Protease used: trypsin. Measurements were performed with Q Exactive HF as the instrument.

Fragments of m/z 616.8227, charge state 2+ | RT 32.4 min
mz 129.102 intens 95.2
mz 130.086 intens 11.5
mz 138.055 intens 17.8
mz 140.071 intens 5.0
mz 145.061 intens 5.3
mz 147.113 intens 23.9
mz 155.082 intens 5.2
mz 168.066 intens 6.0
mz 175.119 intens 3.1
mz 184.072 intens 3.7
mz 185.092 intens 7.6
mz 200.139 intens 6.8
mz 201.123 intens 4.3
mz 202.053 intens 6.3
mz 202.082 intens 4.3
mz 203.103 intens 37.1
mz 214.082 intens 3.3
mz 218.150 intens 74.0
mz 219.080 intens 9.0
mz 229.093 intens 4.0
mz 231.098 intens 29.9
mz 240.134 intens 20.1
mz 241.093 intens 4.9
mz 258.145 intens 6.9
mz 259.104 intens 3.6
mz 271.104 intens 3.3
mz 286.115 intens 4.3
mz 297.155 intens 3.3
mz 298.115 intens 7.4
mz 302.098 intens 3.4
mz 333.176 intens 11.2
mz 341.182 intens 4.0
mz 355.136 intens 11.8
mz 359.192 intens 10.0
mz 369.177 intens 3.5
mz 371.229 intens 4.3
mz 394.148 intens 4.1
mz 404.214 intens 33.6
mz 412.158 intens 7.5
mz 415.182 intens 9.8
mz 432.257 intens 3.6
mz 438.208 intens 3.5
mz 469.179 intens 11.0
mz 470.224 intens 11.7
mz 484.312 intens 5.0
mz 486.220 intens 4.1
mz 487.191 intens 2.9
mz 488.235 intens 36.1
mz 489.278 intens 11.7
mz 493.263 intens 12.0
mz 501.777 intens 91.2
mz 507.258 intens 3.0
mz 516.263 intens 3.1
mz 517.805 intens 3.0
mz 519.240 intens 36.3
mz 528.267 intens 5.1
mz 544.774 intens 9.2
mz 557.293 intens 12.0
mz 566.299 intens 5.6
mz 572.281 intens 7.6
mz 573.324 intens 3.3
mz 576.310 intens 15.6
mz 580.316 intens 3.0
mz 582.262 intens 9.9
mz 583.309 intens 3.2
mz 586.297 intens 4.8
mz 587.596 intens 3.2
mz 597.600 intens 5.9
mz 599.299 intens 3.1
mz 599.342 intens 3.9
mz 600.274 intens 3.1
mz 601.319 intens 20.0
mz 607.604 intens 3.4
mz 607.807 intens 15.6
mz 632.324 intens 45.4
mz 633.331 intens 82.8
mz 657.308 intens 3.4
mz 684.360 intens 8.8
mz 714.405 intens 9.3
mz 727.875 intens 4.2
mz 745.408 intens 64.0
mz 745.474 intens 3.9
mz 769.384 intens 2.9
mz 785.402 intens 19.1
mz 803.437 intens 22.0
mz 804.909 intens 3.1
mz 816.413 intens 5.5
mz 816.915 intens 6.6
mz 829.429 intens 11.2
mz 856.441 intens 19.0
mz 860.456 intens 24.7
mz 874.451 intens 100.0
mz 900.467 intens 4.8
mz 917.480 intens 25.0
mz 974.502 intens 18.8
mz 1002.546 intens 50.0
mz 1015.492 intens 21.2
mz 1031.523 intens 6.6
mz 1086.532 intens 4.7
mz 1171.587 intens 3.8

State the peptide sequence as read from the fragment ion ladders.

In neutral form, the 2+ precursor at m/z 616.8227 has a mass of 1231.631 Da.

For the y series, read from the C-terminus and start from water plus a proton (19.018):
y1 147.113: +128.095 = K
y2 218.150: +71.037 = A
y3 333.176: +115.026 = D
y4 404.214: +71.038 = A
y5 519.240: +115.026 = D
y6 632.324: +113.084 = L/I
y7 745.408: +113.084 = L/I
y8 874.451: +129.043 = E
y9 1002.546: +128.095 = K
Step from the last y ion to MH+: 230.09 = a mass that would fit E + T, or M + V

With a proton (1.007) as the starting point, the b ladder from the N-terminus reads:
b2 231.098: +230.091 = a mass that would fit E + T, or M + V
b3 359.192: +128.094 = K
b4 488.235: +129.043 = E
b5 601.319: +113.084 = L/I
b6 714.405: +113.086 = L/I
b7 829.429: +115.024 = D
b8 900.467: +71.038 = A
b9 1015.492: +115.025 = D
b10 1086.532: +71.040 = A
From the final b ion to the full peptide (MH+, water subtracted): 128.10 = K

Together the steps give <gap 230.091>KELLDADAK, with each open stretch written as its mass. Leu and Ile weigh the same, so both are written L.

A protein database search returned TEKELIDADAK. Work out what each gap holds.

TE weighs 230.090, for the gap of 230.091.
Calculated mass 1231.630 Da; observed 1231.631 Da.

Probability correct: 99%
Explained peaks:
y1	147.113
y2	218.150
y3	333.176
y4	404.214
y5	519.240
y6	632.324
y7	745.408
y8	874.451
y9	1002.546
y9++	501.777
y10++	566.299
b2	231.098
b3	359.192
b4	488.235
b5	601.319
b6	714.405
b7	829.429
b8	900.467
b9	1015.492
b10	1086.532
y1-H2O	129.102
y1-NH3	130.086
y2-H2O	200.139
y2-NH3	201.123
y8-H2O	856.441
y9-NH3++	493.263
y10-H2O++	557.293
b3-H2O	341.182
b4-H2O	470.224
b5-H2O	583.309
a2	203.103
a5	573.324
internal-EK-H2O	240.134
internal-EK	258.145
internal-DAD	302.098
internal-KEL	371.229
internal-IDAD	415.182
internal-KELI	484.312